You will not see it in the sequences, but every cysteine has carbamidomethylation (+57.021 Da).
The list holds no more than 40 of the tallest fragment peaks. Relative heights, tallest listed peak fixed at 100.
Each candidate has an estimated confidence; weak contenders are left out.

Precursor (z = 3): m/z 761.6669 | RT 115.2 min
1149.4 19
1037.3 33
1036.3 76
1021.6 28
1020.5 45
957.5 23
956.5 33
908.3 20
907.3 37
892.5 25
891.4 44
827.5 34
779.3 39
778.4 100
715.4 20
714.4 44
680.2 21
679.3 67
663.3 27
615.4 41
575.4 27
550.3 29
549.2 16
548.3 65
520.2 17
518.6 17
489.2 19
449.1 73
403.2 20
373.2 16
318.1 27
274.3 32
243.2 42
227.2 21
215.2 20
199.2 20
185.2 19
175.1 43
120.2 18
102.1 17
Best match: [Carbamyl]-CDMVDDEELLELVEM[Oxidation]EVR
Probability correct: 60%
Competing matches: anything else (40%)
Peaks accounted for:
- 175.1: y(1)
- 274.3: y(2)
- 403.2: y(3)
- 550.3: y(4)
- 679.3: y(5)
- 778.4: y(6)
- 891.4: y(7)
- 1020.5: y(8)
- 680.2: y(5) iso1
- 779.3: y(6) iso1
- 892.5: y(7) iso1
- 1021.6: y(8) iso1

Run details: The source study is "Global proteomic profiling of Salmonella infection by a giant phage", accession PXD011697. Conditions of this sample: organism: Salmonella enterica serovar Typhimurium; material: cells; medium: M9CA medium with glucose. The sample was digested using trypsin. The mass spectrometer used for acquisition was Orbitrap Fusion Lumos. Fragment masses are of low resolution, good to about 0.5 m/z.